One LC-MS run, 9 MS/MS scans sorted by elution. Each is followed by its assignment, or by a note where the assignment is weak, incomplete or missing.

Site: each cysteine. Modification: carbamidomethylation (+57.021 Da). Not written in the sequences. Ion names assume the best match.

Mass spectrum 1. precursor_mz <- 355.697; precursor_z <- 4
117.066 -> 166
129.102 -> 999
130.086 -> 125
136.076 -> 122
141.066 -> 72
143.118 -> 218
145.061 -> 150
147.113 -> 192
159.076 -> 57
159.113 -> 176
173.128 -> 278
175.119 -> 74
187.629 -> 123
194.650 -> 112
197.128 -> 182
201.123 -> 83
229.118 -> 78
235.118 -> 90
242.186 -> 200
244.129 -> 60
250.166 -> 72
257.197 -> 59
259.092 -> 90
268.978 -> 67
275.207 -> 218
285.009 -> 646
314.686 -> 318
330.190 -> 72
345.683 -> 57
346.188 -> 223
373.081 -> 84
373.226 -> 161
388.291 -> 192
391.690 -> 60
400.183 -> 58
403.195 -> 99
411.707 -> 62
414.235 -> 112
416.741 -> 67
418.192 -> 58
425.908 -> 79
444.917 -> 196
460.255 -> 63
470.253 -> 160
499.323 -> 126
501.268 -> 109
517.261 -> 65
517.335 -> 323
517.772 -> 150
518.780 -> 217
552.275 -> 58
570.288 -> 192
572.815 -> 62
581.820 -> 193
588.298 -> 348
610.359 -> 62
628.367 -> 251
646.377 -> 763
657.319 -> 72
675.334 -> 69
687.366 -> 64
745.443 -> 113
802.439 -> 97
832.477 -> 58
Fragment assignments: 147.113 [y1], 275.207 [y2], 388.291 [y3], 194.650 [y3(2+)], 517.335 [y4], 646.377 [y5], 745.443 [y6], 373.226 [y6(2+)], 832.477 [y7], 416.741 [y7(2+)], 460.255 [y8(2+)], 517.772 [y9(2+)], 581.820 [y10(2+)], 425.908 [y11(3+)], 444.917 [y12(3+)], 145.061 [b2], 501.268 [b5], 588.298 [b6], 675.334 [b7], 129.102 [y1-H2O], 130.086 [y1-NH3], 257.197 [y2-H2O], 499.323 [y4-H2O], 250.166 [y4-H2O(2+)], 628.367 [y5-H2O], 314.686 [y5-H2O(2+)], 572.815 [y10-H2O(2+)], 570.288 [b6-H2O], 657.319 [b7-H2O], 117.066 [a2], 201.123 [int(VE-CO)], 229.118 [int(VE)], 242.186 [int(LK)], 244.129 [int(KD)], 259.092 [int(EE)], 414.235 [int(GLKD)], 418.192 [int(KDSS)]
Candidate sequences:
1) SGLKDSSVEELKK - 99%
Elemental formula: C60H106N16O23 | Observed mass: 1418.759 Da

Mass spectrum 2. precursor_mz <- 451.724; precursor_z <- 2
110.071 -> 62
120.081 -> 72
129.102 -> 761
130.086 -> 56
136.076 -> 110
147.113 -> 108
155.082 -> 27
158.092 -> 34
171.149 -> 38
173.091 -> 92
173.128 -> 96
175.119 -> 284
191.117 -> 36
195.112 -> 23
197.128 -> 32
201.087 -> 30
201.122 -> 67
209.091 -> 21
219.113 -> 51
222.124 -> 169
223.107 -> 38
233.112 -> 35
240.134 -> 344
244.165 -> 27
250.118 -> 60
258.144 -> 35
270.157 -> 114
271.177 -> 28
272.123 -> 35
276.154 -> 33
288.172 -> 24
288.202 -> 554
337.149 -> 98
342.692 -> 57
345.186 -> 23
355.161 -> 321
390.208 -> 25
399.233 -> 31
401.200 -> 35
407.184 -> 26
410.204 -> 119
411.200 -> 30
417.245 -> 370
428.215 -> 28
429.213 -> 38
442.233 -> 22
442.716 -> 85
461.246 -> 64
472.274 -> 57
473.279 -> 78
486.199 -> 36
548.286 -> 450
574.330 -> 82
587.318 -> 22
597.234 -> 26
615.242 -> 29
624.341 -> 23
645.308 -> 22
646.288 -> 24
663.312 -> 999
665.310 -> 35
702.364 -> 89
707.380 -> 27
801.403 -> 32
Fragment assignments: 175.119 [y1], 288.202 [y2], 417.245 [y3], 548.286 [y4], 663.312 [y5], 240.134 [b2], 355.161 [b3], 486.199 [b4], 615.242 [b5], 158.092 [y1-NH3], 271.177 [y2-NH3], 399.233 [y3-H2O], 646.288 [y5-NH3], 222.124 [b2-H2O], 223.107 [b2-NH3], 337.149 [b3-H2O], 597.234 [b5-H2O], 442.716 [p-H2O(2+)]
Candidate sequences:
1) [Gln->pyro-Glu]-QKDMELR - 99%
Elemental formula: C37H63N11O13S | Observed mass: 901.433 Da

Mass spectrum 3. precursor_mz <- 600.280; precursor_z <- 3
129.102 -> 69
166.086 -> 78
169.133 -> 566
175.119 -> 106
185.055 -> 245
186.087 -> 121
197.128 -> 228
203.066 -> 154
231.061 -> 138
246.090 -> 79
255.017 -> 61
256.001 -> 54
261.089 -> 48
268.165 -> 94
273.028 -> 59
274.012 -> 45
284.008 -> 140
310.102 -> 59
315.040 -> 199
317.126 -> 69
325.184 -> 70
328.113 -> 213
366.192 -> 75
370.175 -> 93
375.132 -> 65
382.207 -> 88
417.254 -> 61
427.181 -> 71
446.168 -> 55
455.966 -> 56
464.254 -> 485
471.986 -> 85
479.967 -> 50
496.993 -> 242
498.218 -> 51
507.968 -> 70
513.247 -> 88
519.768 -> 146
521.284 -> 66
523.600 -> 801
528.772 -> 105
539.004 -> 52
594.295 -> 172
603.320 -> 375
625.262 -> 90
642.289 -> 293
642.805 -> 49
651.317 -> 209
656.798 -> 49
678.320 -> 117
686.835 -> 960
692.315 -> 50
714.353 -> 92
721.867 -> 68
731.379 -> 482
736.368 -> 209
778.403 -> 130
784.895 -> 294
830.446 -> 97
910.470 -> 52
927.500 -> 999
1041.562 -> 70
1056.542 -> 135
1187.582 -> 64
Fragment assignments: 175.119 [y1], 417.254 [y3], 603.320 [y5], 731.379 [y6], 366.192 [y6(2+)], 830.446 [y7], 927.500 [y8], 464.254 [y8(2+)], 1056.542 [y9], 528.772 [y9(2+)], 1187.582 [y10], 594.295 [y10(2+)], 651.317 [y11(2+)], 686.835 [y12(2+)], 736.368 [y13(2+)], 784.895 [y14(2+)], 523.600 [y14(3+)], 231.061 [b2], 328.113 [b3], 427.181 [b4], 498.218 [b5], 714.353 [y6-NH3], 910.470 [y8-NH3], 519.768 [y9-H2O(2+)], 642.805 [y11-NH3(2+)], 678.320 [y12-NH3(2+)], 310.102 [b3-H2O], 203.066 [a2], 169.133 [int(PV-CO)], 186.087 [int(AN)], 197.128 [int(PV)], 246.090 [int(NM)], 261.089 [int(ME)], 268.165 [int(PVA)], 317.126 [int(ANM)], 325.184 [int(PVQ)], 375.132 [int(NME)], 382.207 [int(PVAN)], 446.168 [int(ANME)], 513.247 [int(PVANM)], 642.289 [int(PVANME)]
Candidate sequences:
1) DDPVANMEPVQGENKR - 90%
Elemental formula: C73H119N23O28S | Observed mass: 1797.818 Da

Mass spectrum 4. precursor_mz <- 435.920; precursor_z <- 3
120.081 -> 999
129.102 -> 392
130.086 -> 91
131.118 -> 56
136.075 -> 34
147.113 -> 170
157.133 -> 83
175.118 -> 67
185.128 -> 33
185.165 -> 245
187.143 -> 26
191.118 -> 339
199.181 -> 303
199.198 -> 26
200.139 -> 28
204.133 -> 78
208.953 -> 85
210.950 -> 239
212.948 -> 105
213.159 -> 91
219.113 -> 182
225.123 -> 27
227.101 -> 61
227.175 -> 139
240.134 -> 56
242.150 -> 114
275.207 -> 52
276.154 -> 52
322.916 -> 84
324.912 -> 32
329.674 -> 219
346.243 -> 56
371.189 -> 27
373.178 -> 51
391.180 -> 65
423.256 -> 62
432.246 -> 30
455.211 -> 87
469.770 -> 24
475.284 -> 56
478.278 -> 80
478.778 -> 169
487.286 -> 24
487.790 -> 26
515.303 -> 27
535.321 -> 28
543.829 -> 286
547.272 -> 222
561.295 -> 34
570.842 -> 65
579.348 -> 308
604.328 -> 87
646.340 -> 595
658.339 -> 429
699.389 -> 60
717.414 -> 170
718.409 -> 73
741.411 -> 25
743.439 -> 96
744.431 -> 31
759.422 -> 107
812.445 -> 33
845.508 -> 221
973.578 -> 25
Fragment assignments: 147.113 [y1], 275.207 [y2], 346.243 [y3], 475.284 [y4], 604.328 [y5], 717.414 [y6], 845.508 [y7], 423.256 [y7(2+)], 973.578 [y8], 487.286 [y8(2+)], 543.829 [y9(2+)], 579.348 [y10(2+)], 219.113 [b2], 129.102 [y1-H2O], 130.086 [y1-NH3], 478.278 [y8-H2O(2+)], 478.778 [y8-NH3(2+)], 535.321 [y9-NH3(2+)], 191.118 [a2], 157.133 [int(AL-CO)], 185.128 [int(AL)], 200.139 [int(AK)], 242.150 [int(LQ)], 120.081 [imm F], 487.790 [y8(2+) M+1]
Candidate sequences:
1) FALQKLEEAKK at M+1 - 90%
Elemental formula: C60H101N15O17 | Observed mass: 1304.738 Da (M+1 peak)

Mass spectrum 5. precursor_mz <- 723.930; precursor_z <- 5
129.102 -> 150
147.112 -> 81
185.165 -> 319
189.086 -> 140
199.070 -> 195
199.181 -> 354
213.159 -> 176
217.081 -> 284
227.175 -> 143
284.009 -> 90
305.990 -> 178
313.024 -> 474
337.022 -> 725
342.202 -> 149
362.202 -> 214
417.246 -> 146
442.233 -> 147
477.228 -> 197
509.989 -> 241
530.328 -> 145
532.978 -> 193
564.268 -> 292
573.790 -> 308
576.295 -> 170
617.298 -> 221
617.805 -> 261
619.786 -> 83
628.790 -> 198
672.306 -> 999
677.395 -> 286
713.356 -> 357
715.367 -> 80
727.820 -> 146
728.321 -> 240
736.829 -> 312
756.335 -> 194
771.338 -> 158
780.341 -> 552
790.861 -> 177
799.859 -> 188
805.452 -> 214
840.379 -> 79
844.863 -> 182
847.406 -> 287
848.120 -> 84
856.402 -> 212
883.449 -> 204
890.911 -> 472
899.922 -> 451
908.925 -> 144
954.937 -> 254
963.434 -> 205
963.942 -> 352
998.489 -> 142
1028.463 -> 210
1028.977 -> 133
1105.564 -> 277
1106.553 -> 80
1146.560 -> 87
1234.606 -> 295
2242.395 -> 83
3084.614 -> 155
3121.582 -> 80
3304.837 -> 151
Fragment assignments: 147.112 [y1], 362.202 [y3], 477.228 [y4], 576.295 [y5], 713.356 [y6], 883.449 [y8], 442.233 [y8(2+)], 998.489 [y9], 564.268 [y10(2+)], 628.790 [y11(2+)], 672.306 [y12(2+)], 736.829 [y13(2+)], 780.341 [y14(2+)], 844.863 [y15(2+)], 227.175 [b2], 342.202 [b3], 756.335 [b13(2+)], 799.859 [b14(2+)], 856.402 [b15(2+)], 899.922 [b16(2+)], 963.942 [b17(2+)], 1028.463 [b18(2+)], 129.102 [y1-H2O], 619.786 [y11-H2O(2+)], 727.820 [y13-H2O(2+)], 728.321 [y13-NH3(2+)], 771.338 [y14-H2O(2+)], 790.861 [b14-H2O(2+)], 847.406 [b15-H2O(2+)], 890.911 [b16-H2O(2+)], 954.937 [b17-H2O(2+)], 199.181 [a2], 189.086 [int(ST)], 199.070 [int(ES-H2O)], 217.081 [int(ES)]
Candidate sequences:
1) ILDELDKDDSTHESLSQESESEEDGIHVDSQK at M+1 - 90%
Elemental formula: C147H232N40O66 | Observed mass: 3614.614 Da (M+1 peak)

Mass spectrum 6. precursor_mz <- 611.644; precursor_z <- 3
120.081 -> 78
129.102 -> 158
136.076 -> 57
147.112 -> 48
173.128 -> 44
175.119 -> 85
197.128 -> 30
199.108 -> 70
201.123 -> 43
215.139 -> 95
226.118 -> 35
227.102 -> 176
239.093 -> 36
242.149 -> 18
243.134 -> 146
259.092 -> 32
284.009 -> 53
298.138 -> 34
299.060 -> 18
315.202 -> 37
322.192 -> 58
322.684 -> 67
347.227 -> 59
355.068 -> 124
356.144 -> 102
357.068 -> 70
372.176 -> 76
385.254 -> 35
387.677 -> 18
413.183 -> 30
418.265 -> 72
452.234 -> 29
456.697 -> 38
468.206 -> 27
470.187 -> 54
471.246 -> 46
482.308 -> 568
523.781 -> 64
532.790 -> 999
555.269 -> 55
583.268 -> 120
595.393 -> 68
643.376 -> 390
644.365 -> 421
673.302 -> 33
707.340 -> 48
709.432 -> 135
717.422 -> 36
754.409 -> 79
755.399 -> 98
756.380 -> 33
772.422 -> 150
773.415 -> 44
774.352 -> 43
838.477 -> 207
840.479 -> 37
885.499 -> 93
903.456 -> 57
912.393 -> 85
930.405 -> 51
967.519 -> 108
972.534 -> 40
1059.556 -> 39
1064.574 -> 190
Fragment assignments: 147.112 [y1], 347.227 [y3], 418.265 [y4], 644.365 [y6], 322.684 [y6(2+)], 772.422 [y7], 885.499 [y8], 972.534 [y9], 1059.556 [y10], 243.134 [b2], 372.176 [b3], 471.246 [b4], 673.302 [b6], 774.352 [b7], 129.102 [y1-H2O], 201.123 [y4-NH3(2+)], 754.409 [y7-H2O], 755.399 [y7-NH3], 930.405 [b9-H2O], 215.139 [a2], 298.138 [int(PQ[Deamidated]A)]
Candidate sequences:
1) IEEVSDTSSLQPQ[Deamidated]ASLK - 50%
2) IEEVSDTSSLQ[Deamidated]PQASLK - 45%
Too few site-determining ions to place the modification firmly.
Observed mass: 1831.910 Da

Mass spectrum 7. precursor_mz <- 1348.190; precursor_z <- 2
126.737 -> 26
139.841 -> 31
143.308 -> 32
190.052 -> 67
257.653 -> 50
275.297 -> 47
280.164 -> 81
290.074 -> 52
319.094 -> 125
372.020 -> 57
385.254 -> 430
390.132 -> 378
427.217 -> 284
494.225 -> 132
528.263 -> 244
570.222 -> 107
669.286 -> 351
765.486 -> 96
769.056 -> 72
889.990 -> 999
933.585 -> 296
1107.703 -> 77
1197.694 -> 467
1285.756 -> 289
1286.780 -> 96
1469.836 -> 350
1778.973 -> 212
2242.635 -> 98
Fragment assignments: 385.254 [y3], 933.585 [y9], 1285.756 [y13], 1469.836 [y15], 1778.973 [y18], 889.990 [y18(2+)], 190.052 [b1], 319.094 [b2], 390.132 [b3], 570.222 [b5-H2O], 669.286 [b6-H2O], 427.217 [int(PTVE)], 494.225 [int(PPDPS)], 528.263 [int(PTVET)]
Candidate sequences:
1) [Acetyl]-M[Oxidation]EAPTVETPPDPSPPSAPAPALVPLR - 90%
Elemental formula: C120H191N29O39S | Observed mass: 2694.365 Da

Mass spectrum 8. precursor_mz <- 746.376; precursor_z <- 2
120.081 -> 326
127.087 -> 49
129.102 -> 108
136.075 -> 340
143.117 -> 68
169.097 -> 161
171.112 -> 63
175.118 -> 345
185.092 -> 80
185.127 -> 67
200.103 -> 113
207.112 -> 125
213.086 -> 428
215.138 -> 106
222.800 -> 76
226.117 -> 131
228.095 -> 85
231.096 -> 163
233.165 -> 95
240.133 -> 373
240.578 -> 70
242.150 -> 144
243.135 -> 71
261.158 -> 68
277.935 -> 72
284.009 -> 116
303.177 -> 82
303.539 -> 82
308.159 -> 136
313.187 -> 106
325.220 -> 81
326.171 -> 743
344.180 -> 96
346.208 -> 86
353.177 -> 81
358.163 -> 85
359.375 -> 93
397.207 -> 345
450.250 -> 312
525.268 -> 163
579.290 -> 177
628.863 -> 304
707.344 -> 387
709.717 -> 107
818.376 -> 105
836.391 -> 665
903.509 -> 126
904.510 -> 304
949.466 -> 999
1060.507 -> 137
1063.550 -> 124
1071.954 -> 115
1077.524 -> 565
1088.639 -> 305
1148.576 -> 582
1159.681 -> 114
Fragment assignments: 175.118 [y1], 303.177 [y2], 450.250 [y3], 579.290 [y4], 707.344 [y5], 836.391 [y6], 949.466 [y7], 1077.524 [y8], 1148.576 [y9], 231.096 [b2], 344.180 [b3], 818.376 [y6-H2O], 1060.507 [y8-NH3], 213.086 [b2-H2O], 326.171 [b3-H2O], 397.207 [b4-H2O], 525.268 [b5-H2O], 185.127 [int(LA)], 200.103 [int(AQ)], 215.138 [int(TL)], 242.150 [int(QL)], 243.135 [int(LQ[Deamidated])], 313.187 [int(LAQ)], 120.081 [imm F]
Candidate sequences:
1) ETLAQLQ[Deamidated]QEFQR - 98%
Elemental formula: C64H102N18O23 | Observed mass: 1490.737 Da

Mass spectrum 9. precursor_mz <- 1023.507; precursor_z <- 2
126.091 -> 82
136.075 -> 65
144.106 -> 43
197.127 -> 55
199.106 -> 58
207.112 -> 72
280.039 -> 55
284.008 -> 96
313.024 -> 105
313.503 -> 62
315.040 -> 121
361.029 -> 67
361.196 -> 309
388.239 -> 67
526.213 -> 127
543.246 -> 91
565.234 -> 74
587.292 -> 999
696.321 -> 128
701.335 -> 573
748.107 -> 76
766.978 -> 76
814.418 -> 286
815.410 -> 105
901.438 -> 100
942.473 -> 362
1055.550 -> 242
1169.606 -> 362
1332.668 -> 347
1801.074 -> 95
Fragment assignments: 361.196 [y2], 587.292 [y4], 701.335 [y5], 814.418 [y6], 942.473 [y7], 1055.550 [y8], 1169.606 [y9], 1332.668 [y10], 696.321 [b6-H2O], 136.075 [imm Y]
Candidate sequences:
1) [Acetyl]-EGLEDKYNLQLNPEWR - 85%
2) EGLEDK[Acetyl]YNLQLNPEWR - 5%
Too few site-determining ions to place the modification firmly.
Elemental formula: C91H136N24O30 | Observed mass: 2044.999 Da

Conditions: Sample species: Homo sapiens. The digesting enzyme was trypsin. The spectra were recorded with HCD fragmentation.